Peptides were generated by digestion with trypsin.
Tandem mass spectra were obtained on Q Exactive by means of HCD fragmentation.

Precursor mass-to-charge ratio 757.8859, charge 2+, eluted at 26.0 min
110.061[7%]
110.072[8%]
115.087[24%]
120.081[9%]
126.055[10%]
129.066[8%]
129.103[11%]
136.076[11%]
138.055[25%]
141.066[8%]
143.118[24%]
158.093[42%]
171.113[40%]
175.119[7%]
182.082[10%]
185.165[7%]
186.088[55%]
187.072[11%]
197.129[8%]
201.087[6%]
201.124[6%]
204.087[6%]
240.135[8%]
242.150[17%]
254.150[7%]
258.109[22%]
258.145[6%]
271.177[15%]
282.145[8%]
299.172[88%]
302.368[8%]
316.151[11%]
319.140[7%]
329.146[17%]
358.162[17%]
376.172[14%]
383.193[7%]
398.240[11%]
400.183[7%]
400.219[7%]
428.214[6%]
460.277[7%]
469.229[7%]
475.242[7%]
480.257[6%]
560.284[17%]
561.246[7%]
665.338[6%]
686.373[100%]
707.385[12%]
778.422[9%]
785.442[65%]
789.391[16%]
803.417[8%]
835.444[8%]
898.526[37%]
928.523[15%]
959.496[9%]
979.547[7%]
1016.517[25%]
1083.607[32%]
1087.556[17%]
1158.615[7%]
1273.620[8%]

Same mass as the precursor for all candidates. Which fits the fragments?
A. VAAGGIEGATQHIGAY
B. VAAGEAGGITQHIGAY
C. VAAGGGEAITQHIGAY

B, peptide VAAGEAGGITQHIGAY.

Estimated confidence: confident
Fragment annotation: b4 299.17 | int(AGG) 186.09 | b2 171.11 | y10 1016.52 | a2 143.12 | int(AGE) 258.11 | y11 1087.56 | b3 242.15 | y5 560.28 | int(AAGE) 329.15 | y7 789.39 | a4 271.18 | Imm-Y 136.08 | y1 182.08 | y9 959.50 | y13 1273.62 | Imm-H 110.07 | a5 400.22 | b5 428.21 | int(ITQH) 480.26